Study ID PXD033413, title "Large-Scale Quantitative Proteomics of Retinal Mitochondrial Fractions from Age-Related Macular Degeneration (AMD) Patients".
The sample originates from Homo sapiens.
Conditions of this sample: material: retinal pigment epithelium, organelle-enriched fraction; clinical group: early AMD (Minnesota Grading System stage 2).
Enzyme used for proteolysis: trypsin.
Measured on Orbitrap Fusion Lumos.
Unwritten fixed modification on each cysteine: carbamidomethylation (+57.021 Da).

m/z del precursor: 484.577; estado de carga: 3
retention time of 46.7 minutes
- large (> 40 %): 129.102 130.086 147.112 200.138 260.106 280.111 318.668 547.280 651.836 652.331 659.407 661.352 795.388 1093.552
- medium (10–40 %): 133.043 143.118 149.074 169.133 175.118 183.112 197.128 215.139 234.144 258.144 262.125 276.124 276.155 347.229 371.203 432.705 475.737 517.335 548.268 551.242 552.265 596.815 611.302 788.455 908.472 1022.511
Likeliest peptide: MQVANIDKFEEK (confident)
Mods: none | Molecular formula: C63H102N16O21S | Intensity explained: 43% | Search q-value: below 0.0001 | Source protein: Mitochondrial inner membrane m-AAA protease component paraplegin (SPG7, Q9UQ90) | Species: Homo sapiens | Precursor neutral mass: 1450.709 Da
Peak labels:
129.10	y1-H2O
130.09	y1-NH3
147.11	y1
258.14	y2-H2O
260.11	b2
276.16	y2
547.28	y9^2+
552.27	y4
596.82	y10^2+
651.84	y11-H2O^2+
652.33	y11-NH3^2+
795.39	y6
908.47	y7
1022.51	y8
1093.55	y9